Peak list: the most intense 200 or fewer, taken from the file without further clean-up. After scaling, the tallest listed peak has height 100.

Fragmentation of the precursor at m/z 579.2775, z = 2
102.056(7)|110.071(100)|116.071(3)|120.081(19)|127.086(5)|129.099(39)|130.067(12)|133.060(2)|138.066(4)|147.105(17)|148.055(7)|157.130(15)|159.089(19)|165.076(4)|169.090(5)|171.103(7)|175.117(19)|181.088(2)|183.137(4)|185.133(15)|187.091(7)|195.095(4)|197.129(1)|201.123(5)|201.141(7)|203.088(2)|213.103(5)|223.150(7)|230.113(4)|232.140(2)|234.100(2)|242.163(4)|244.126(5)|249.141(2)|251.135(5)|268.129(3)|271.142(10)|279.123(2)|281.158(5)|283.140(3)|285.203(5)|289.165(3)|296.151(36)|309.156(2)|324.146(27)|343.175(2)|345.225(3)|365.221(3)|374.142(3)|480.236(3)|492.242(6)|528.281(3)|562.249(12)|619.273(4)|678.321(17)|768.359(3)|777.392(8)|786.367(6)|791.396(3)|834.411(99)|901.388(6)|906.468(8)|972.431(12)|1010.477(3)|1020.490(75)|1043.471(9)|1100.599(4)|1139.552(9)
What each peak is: 110.071 (H immonium) | 834.411 (y7) | 1020.490 (y8) | 296.151 (a2) | 324.146 (b2) | 175.117 (y1) | 159.089 (W immonium) | 678.321 (y5) | 777.392 (y6) | 102.056 (E immonium) | 492.242 (y4) | 480.236 (b4) | 343.175 (int(WGV))
Likeliest peptide: HWGVWTSER
Match confidence: high, 99%
Molecular formula: C53H72N16O14
Bonds covered: 6 of 8
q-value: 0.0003
Order not shown by the fragments: T6-E8

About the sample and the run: Protease for the digest: trypsin.